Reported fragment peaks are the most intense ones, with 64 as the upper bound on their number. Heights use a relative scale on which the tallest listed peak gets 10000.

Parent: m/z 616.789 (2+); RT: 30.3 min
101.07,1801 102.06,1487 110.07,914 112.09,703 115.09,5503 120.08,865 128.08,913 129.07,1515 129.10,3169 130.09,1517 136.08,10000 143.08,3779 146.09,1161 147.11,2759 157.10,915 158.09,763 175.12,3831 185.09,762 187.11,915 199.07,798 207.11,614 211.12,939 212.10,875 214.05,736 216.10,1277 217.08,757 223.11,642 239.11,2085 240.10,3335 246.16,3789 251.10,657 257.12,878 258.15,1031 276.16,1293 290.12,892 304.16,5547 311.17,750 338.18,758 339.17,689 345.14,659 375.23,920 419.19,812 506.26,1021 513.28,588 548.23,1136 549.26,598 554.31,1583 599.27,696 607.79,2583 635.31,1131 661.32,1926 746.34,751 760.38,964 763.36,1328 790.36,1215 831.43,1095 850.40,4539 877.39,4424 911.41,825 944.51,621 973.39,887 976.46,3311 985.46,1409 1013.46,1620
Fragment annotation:
101.07 a1
102.06 imm(E)
112.09 imm(R-NH3)
158.09 y1-NH3
175.12 y1
239.11 b2-H2O
240.10 b2-NH3
257.12 b2
304.16 y2
338.18 b3-H2O
339.17 b3-NH3
419.19 y3
548.23 y4
607.79 precursor-H2O²⁺
661.32 y5
790.36 y6
877.39 y7
911.41 b8-H2O
976.46 y8
Rank 1: QQVSELEDER (prob. 99%)
Calculated monoisotopic mass: 1231.5681 Da
Share of listed intensity explained: 35%
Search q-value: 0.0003
From protein: Protein lava lamp (lva, Q8MSS1)
Measured neutral mass: 1231.563 Da

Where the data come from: Organism of origin: Drosophila melanogaster. The peptides result from digestion with trypsin. How were the spectra acquired? On Q Exactive, using HCD.